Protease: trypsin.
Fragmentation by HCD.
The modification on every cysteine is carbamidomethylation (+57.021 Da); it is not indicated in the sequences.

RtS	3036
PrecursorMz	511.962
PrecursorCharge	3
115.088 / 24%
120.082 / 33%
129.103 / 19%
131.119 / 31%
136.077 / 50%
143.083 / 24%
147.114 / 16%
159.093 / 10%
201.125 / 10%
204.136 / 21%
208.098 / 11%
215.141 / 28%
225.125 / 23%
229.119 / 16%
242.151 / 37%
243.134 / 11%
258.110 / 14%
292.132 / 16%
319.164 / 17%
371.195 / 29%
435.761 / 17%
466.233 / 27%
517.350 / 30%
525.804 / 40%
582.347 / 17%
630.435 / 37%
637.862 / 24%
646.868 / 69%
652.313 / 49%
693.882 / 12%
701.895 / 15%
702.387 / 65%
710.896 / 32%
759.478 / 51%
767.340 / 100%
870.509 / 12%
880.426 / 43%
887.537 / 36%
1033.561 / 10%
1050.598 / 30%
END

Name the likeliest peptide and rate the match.
- LQEIYQELTRLK, near certain

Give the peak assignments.
y1-H2O 129.103; imm. Y 136.077; y1 147.114; int. LT 215.141; b2-NH3 225.125; b2 242.151; int. EI 243.134; int. QE 258.110; int. YQ 292.132; b3 371.195; y7-NH3++ 435.761; y4 517.350; y8++ 525.804; y9++ 582.347; y5 630.435; y10-H2O++ 637.862; y10++ 646.868; y11-H2O++ 701.895; y11-NH3++ 702.387; y11++ 710.896; y6 759.478; y7-NH3 870.509; y7 887.537; y8 1050.598

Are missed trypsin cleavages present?
1, on the C-terminal side of R10.

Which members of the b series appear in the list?
b2 and b3.

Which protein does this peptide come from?
C-type lectin domain family 4 member M (CLEC4M, Q9H2X3), residues 132 to 143 (other genes whose proteins hold it: 1).

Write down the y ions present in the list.
y1, y4, y5, y6, y7, y8, y9, y10 and y11.